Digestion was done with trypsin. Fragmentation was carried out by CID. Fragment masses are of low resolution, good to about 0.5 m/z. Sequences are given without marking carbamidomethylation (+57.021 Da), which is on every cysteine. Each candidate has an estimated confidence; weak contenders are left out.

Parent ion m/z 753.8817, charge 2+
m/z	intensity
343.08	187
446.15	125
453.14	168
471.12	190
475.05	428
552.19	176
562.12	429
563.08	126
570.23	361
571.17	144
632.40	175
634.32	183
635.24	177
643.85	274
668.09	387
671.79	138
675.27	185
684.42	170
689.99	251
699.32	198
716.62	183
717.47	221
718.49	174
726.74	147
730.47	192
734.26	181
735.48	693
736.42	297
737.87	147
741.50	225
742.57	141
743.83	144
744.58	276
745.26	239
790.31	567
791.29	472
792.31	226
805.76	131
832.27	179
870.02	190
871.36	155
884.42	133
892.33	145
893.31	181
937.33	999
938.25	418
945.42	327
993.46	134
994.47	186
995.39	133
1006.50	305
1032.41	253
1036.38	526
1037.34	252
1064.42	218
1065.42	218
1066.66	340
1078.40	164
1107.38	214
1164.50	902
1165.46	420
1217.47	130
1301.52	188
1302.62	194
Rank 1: TAAVGAVFDISNADR
Reliability: 99%
Modified residues: none; Explained intensity: 50%; Bond coverage: 11 of 14; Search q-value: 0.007; Observed mass: 1505.749 Da; Specificity: one end was not made by the enzyme
Ions assigned:
937.33 → y8+
1164.50 → y11+
790.31 → y7+
1036.38 → y9+
562.12 → y5+
475.05 → y4+
1165.46 → y11+ isotope
938.25 → y8+ isotope
668.09 → y13++
570.23 → b7+
945.42 → b10+
1032.41 → b11+
1037.34 → y9+ isotope
1107.38 → y10+
699.32 → b8-H2O+
471.12 → b6+
343.08 → b4+
675.27 → y6+
832.27 → b9+
552.19 → b7-H2O+
632.40 → y12++
453.14 → b6-H2O+
571.17 → b7+ isotope
1217.47 → b13+
563.08 → y5+ isotope